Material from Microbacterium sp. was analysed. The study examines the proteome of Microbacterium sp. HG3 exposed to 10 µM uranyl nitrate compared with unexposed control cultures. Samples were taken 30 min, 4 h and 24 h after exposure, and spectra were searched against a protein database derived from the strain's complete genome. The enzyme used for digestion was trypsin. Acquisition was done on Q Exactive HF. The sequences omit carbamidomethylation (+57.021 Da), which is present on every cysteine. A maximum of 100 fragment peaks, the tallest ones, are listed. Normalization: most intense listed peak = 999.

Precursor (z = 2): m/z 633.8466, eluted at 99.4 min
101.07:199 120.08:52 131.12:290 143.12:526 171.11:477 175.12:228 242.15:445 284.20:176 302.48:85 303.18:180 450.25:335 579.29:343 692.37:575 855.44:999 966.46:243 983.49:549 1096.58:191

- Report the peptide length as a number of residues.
  Its length is 11 residues.

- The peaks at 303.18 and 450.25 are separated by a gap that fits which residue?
  Peak-to-peak difference 147.07; matches phenylalanine (F), residue mass 147.07.

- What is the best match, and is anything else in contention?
  GLLQYLEFGAR - high

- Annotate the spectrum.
  101.07: immonium Q, 120.08: immonium F, 143.12: a2, 171.11: b2, 175.12: y1, 242.15: internal-LQ, 284.20: b3, 303.18: y3, 450.25: y4, 579.29: y5, 692.37: y6, 855.44: y7, 966.46: y8-NH3, 983.49: y8, 1096.58: y9

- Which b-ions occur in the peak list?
  b2 and b3.

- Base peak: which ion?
  The peak at m/z 855.44 is assigned to y7, which represents the last 7 residues (YLEFGAR), charge 1+.